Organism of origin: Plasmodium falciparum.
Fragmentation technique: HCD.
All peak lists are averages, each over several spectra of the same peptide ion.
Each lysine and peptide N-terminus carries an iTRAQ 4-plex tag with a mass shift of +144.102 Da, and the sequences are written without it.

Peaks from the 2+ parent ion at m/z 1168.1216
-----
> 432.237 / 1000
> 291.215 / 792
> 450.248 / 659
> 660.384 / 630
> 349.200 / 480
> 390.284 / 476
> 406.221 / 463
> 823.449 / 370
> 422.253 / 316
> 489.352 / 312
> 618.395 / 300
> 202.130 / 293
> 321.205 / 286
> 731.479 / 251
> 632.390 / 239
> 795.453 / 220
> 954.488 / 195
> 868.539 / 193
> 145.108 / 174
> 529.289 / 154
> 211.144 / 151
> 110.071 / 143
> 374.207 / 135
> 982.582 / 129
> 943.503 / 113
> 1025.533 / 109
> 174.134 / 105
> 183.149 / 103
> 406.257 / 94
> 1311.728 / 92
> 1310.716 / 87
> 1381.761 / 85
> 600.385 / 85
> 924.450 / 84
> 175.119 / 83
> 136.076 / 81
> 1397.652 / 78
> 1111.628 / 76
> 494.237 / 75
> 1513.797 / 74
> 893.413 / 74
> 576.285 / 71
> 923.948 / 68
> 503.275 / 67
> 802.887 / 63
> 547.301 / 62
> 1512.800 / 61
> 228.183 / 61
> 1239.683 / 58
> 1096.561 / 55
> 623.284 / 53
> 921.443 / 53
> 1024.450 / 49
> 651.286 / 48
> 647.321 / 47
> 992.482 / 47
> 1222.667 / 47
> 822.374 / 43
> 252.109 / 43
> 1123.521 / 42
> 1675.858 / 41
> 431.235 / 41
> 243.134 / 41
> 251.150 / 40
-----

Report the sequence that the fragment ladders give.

Converting the precursor at m/z 1168.1216 (2+) to neutral mass gives 2334.229 Da.

The y series is read from the C-terminus and starts from water plus a proton (19.018):
y1 291.215: +272.197 = K(+144.10)
y2 390.284: +99.069 = V
y3 489.352: +99.068 = V
y4 618.395: +129.043 = E
y5 731.479: +113.084 = L/I
y6 868.539: +137.060 = H
y7 982.582: +114.043 = N
y8 1111.628: +129.046 = E
y9 1239.683: +128.055 = Q
y10 1310.716: +71.033 = A
y11 1381.761: +71.045 = A
y12 1512.800: +131.039 = M
y13 1675.858: +163.058 = Y
From the last y ion up to MH+: 659.38 = a gap of unknown composition

b series, read from the N-terminus, starting from a proton (1.007):
b1 202.130: +201.123 = G with the terminal +144.10
b2 349.200: +147.070 = F
b3 450.248: +101.048 = T
b4 547.301: +97.053 = P
b5 660.384: +113.083 = L/I
b6 823.449: +163.065 = Y
b7 954.488: +131.039 = M
b8 1025.533: +71.045 = A
b9 1096.561: +71.028 = A

GFTPLYMAAQENHLEVVK matches; calculated mass 2334.229 Da. Note that the steps do not separate L from I.

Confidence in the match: near certain, 99%
Peak annotations: 291.215 = y(1) | 390.284 = y(2) | 489.352 = y(3) | 618.395 = y(4) | 731.479 = y(5) | 868.539 = y(6) | 982.582 = y(7) | 1111.628 = y(8) | 1239.683 = y(9) | 1310.716 = y(10) | 1381.761 = y(11) | 1512.800 = y(12) | 1675.858 = y(13) | 943.503 = y(15)^2 | 202.130 = b(1) | 349.200 = b(2) | 450.248 = b(3) | 547.301 = b(4) | 660.384 = b(5) | 823.449 = b(6) | 954.488 = b(7) | 1025.533 = b(8) | 1096.561 = b(9) | 802.887 = b(13)^2 | 923.948 = b(15)^2 | 600.385 = y(4)-H2O | 1222.667 = y(9)-NH3 | 432.237 = b(3)-H2O | 529.289 = b(4)-H2O | 174.134 = a(1) | 321.205 = a(2) | 422.253 = a(3) | 632.390 = a(5) | 795.453 = a(6) | 183.149 = int(PL-CO) | 211.144 = int(PL) | 243.134 = int(LE) | 251.150 = int(HL) | 252.109 = int(NH) | 374.207 = int(PLY) | 494.237 = int(ENHL) | 576.285 = int(PLYMA) | 647.321 = int(PLYMAA) | 110.071 = imm H | 136.076 = imm Y | 145.108 = tag ion | 924.450 = b(15)^2 13C | 1311.728 = y(10) 13C | 1513.797 = y(12) 13C